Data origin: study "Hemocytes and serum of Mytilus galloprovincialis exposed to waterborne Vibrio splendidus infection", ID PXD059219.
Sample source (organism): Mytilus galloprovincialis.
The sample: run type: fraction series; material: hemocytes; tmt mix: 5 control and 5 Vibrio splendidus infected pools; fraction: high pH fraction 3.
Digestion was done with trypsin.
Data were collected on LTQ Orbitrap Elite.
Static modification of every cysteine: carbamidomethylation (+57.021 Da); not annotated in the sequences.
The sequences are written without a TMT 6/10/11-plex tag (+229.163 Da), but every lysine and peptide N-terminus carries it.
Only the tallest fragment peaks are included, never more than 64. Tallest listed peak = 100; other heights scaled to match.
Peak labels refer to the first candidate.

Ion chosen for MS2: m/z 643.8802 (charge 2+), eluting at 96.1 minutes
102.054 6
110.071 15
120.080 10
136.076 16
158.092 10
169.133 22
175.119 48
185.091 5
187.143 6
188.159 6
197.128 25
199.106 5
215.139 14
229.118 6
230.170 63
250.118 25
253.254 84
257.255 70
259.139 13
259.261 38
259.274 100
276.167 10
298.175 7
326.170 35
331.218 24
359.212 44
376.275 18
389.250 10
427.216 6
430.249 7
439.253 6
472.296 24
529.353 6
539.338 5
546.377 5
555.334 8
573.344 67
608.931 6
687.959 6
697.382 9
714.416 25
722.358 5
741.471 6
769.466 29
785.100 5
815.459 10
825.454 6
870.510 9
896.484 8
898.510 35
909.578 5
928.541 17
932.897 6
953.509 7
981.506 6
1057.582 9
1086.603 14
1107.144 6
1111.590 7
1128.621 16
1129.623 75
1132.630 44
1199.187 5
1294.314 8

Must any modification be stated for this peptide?
None.

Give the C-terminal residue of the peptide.
R, arginine.

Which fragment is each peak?
175.119 = y_1 | 276.167 = y_2 | 389.250 = y_3 | 714.416 = y_6 | 815.459 = y_7 | 928.541 = y_8 | 359.212 = b_1 | 472.296 = b_2 | 573.344 = b_3 | 769.466 = b_5 | 898.510 = b_6 | 158.092 = y_1-NH3 | 259.139 = y_2-NH3 | 697.382 = y_6-NH3 | 555.334 = b_3-H2O | 331.218 = a_1 | 741.471 = a_5 | 870.510 = a_6 | 298.175 = int(TPV) | 326.170 = int(PVE) | 427.216 = int(TPVE) | 439.253 = int(PVEI) | 102.054 = immonium E | 230.170 = whole tag

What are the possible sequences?
EITPVEITR - 99%

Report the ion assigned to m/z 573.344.
mz=573.344; ion=b_3; description=the first 3 residues (EIT), charge 1+